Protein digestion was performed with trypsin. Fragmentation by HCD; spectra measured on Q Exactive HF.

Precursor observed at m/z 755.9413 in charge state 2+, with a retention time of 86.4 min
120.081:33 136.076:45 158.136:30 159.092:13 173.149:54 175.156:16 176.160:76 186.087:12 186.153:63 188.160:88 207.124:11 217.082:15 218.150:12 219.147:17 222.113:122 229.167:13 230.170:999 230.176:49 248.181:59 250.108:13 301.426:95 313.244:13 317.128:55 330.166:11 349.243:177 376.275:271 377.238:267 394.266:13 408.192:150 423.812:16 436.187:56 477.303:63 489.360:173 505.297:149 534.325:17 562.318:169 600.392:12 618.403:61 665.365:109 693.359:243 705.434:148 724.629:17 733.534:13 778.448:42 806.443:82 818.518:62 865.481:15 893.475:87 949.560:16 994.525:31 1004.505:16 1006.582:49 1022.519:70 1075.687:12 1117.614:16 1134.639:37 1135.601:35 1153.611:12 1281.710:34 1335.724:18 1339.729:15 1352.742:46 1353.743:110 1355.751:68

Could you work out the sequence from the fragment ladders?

Precursor record: m/z 755.9413 | charge 2+ | neutral mass 1509.868 Da.

y series | from C-terminus | start H2O + H+ (19.018):
y1 376.275: +357.257 = K(+229.16)
y2 489.360: +113.085 = L/I
y3 618.403: +129.043 = E
y4 705.434: +87.031 = S
y5 818.518: +113.084 = L/I
y6 949.560: +131.042 = M
y7 1006.582: +57.022 = G
y8 1134.639: +128.057 = Q
MH+ exceeds the last y ion by 376.24, corresponding to F with the terminal +229.16

b series from the N-terminal end, starting value H+ (1.007):
b1 377.238: +376.231 = F with the terminal +229.16
b2 505.297: +128.059 = Q
b3 562.318: +57.021 = G
b4 693.359: +131.041 = M
b5 806.443: +113.084 = L/I
b6 893.475: +87.032 = S
b7 1022.519: +129.044 = E
b8 1135.601: +113.082 = L/I
From the last b ion up to MH+ less water: 357.26 = K(+229.16)

Peptide matched to the spectrum: [TMT6plex]-FQGMISELK[TMT6plex], computed mass 1509.863 Da. Telling L from I takes more than these masses.

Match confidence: 0.99
Peak assignments: 120.081 (Imm-F); 186.087 (QG internal); 217.082 (SE internal); 230.170 (intact tag); 317.128 (QGM internal); 330.166 (ISE internal); 349.243 (a(1)); 376.275 (y(1)); 377.238 (b(1)); 477.303 (a(2)); 489.360 (y(2)); 505.297 (b(2)); 534.325 (a(3)); 562.318 (b(3)); 600.392 (y(3)-H2O); 618.403 (y(3)); 665.365 (a(4)); 693.359 (b(4)); 705.434 (y(4)); 778.448 (a(5)); 806.443 (b(5)); 818.518 (y(5)); 865.481 (a(6)); 893.475 (b(6)); 949.560 (y(6)); 994.525 (a(7)); 1004.505 (b(7)-H2O); 1006.582 (y(7)); 1022.519 (b(7)); 1117.614 (y(8)-NH3); 1134.639 (y(8)); 1135.601 (b(8))